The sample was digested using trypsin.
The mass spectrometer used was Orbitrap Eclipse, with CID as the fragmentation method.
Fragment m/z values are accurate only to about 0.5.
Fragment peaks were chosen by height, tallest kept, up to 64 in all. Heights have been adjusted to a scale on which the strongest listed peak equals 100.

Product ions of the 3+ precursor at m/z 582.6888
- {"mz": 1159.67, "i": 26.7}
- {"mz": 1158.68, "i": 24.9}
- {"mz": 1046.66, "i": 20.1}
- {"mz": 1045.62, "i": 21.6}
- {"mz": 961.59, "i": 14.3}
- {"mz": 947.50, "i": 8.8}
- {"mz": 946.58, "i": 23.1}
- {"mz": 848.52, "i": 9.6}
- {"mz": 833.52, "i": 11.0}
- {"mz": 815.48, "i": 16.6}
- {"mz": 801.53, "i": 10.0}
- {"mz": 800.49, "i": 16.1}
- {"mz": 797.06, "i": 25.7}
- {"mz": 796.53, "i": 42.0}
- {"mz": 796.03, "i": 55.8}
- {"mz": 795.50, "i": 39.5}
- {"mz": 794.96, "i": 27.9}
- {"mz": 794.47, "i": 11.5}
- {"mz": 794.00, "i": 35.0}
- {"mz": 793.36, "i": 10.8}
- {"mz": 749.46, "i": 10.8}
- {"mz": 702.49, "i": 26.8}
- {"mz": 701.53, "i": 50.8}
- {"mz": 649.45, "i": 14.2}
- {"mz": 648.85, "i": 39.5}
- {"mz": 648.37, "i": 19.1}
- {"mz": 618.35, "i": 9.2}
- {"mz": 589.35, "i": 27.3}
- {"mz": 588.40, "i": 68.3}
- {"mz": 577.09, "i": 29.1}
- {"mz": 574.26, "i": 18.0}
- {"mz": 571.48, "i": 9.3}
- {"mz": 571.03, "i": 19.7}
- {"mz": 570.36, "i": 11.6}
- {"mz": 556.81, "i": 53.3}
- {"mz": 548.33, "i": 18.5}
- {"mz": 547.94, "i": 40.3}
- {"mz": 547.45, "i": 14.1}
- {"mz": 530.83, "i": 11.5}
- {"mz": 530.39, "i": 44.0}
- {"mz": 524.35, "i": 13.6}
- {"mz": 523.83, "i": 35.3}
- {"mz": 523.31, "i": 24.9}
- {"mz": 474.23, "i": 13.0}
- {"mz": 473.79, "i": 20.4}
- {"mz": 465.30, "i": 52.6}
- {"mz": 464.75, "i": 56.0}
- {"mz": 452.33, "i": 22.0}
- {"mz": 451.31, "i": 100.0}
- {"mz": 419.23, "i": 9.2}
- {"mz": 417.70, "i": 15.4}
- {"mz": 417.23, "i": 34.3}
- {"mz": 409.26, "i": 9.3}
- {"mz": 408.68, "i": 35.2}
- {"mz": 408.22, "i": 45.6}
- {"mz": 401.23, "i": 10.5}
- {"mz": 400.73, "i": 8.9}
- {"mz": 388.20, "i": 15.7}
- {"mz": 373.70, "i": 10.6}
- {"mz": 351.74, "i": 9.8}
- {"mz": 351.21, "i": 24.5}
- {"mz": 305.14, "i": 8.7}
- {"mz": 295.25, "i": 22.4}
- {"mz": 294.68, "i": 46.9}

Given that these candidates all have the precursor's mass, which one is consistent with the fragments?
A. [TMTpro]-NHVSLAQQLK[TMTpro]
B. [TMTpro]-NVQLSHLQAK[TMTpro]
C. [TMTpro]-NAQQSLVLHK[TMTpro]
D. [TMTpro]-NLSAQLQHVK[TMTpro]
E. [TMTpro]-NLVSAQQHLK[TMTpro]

C, sequence [TMTpro]-NAQQSLVLHK[TMTpro]. The matched b and y ions number 4 for A, 4 for B, 14 for C, 6 for D and 6 for E.

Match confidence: 99%
Peak labels:
294.68	y2^2
351.21	y3^2
408.22	b5-18^2
417.23	b5^2
419.23	b1
451.31	y1
452.33	y1 13C
464.75	b6-18^2
473.79	b6^2
523.31	b7^2
570.36	y2-18
571.03	b8-18^2
577.09	p-18^3
588.40	y2
589.35	y2 13C
618.35	b3
648.85	b9^2
701.53	y3
702.49	y3 13C
800.49	y4
801.53	y4 13C
815.48	b5-18
833.52	b5
946.58	b6
947.50	b6 13C
1045.62	b7
1158.68	b8